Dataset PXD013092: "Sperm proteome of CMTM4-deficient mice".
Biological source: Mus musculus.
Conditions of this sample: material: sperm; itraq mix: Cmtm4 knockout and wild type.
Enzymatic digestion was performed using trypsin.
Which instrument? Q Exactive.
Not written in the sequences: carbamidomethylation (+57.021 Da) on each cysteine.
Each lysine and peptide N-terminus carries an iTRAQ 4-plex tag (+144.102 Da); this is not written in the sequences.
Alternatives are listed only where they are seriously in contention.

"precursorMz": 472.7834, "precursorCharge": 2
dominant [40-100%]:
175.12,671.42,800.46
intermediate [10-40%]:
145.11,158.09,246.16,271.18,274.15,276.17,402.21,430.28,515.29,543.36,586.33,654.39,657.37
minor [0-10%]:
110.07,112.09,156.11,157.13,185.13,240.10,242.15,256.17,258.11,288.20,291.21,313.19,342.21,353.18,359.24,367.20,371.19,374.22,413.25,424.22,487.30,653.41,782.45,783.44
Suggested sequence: EQLAALR, very strong, 99%
Modifications: only the fixed ones
Intensity explained: 68%
Ion assignments: 112.09 imm. R-NH3; 145.11 cleaved tag; 157.13 int(LA-CO); 158.09 y1-NH3; 175.12 y1; 185.13 int(LA); 242.15 int(QL); 246.16 a1; 256.17 int(LAA); 271.18 y2-NH3; 274.15 b1; 288.20 y2; 313.19 int(QLA); 342.21 y3-NH3; 359.24 y3; 374.22 a2; 402.21 b2; 413.25 y4-NH3; 430.28 y4; 487.30 a3; 515.29 b3; 543.36 y5; 586.33 b4; 654.39 y6-NH3; 657.37 b5; 671.42 y6